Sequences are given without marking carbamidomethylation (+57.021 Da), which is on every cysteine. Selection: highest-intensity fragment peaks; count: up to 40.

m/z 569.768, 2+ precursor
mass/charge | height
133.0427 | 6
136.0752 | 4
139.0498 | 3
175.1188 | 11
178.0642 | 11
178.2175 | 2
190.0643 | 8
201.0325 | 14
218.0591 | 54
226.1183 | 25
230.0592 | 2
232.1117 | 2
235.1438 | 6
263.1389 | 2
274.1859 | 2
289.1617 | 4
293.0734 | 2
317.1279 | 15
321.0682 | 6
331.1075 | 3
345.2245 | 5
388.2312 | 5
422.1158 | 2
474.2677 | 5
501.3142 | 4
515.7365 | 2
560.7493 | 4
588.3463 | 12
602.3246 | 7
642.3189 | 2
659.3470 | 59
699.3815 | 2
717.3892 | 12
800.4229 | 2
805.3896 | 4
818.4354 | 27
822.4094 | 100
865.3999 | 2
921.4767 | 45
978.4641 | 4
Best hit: GCVYGQEAVR
How sure: very high, 99%
Competing matches: none close
Measured neutral mass: 1137.521 Da | Order not shown by the fragments: G1-C2
Assigned peaks:
133.0427  imm(C(cam))
136.0752  imm(Y)
175.1188  y1+
190.0643  a2+
218.0591  b2+
235.1438  VY-CO internal
263.1389  VY internal
274.1859  y2+
317.1279  b3+
345.2245  y3+
474.2677  y4+
602.3246  y5+
642.3189  y6-NH3+
659.3470  y6+
805.3896  y7-NH3+
822.4094  y7+
921.4767  y8+
Likely interfering peptide: CCTESLVNR/2 at m/z 569.75, with y2+ 289.1617, b2+ 321.0682, y3+ 388.2312, b3+ 422.1158, y4+ 501.3142, y5+ 588.3463, y6+ 717.3892, y7+ 818.4354, y8+ 978.4641

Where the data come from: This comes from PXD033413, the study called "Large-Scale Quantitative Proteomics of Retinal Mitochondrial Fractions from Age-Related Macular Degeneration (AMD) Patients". This one is from Homo sapiens. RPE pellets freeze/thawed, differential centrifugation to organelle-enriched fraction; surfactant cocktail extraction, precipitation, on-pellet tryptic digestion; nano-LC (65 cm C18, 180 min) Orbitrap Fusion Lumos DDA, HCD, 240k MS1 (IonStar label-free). Sample conditions: material: retinal pigment epithelium, organelle-enriched fraction; clinical group: no AMD (Minnesota Grading System stage 1). Enzyme used for proteolysis: trypsin. Data acquired on Orbitrap Fusion Lumos.